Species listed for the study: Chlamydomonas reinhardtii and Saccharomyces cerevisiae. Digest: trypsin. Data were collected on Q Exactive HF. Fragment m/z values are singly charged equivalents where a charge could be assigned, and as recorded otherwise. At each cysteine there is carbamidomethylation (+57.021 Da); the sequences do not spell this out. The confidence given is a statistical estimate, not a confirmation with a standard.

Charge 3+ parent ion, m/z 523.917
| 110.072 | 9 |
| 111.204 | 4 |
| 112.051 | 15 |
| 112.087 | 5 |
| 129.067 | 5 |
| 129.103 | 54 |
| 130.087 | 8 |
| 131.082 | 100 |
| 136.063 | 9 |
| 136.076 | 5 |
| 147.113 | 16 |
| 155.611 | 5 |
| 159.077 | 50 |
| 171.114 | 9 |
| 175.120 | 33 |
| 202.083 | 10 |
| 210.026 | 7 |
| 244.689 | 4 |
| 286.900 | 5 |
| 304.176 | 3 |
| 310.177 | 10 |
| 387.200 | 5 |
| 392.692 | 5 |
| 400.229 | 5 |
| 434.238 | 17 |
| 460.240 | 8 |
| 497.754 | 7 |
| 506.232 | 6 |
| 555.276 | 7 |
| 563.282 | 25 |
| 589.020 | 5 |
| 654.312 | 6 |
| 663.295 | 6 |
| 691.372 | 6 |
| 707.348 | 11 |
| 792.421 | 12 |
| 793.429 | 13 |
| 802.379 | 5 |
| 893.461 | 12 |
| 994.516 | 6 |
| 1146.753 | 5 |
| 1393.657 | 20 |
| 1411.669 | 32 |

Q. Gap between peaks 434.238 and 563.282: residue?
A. The two peaks differ by 129.044; this matches glutamate (E), residue mass 129.043.

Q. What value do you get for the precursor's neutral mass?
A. 1568.729 Da. Working: subtract the proton mass 1.00728 from the m/z, then multiply by 3.

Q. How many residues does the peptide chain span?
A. Residue count: 15.

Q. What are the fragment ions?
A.
* 112.087 = imm(R-NH3)
* 131.082 = a(2)
* 159.077 = b(2)
* 175.120 = y(1)
* 202.083 = internal SN
* 434.238 = y(4)
* 460.240 = internal TTKE
* 497.754 = y(9)^2
* 555.276 = y(10)^2
* 563.282 = y(5)
* 654.312 = y(12)-NH3^2
* 691.372 = y(6)
* 792.421 = y(7)
* 893.461 = y(8)
* 994.516 = y(9)
* 1393.657 = y(13)-H2O
* 1411.669 = y(13)

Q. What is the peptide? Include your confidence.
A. SASNTDTTTKEATSR
Match confidence: 0.99

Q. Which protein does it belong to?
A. EH domain-containing and endocytosis protein 1 (EDE1, P34216, Saccharomyces cerevisiae), residues 898 to 912.

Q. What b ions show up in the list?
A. b2.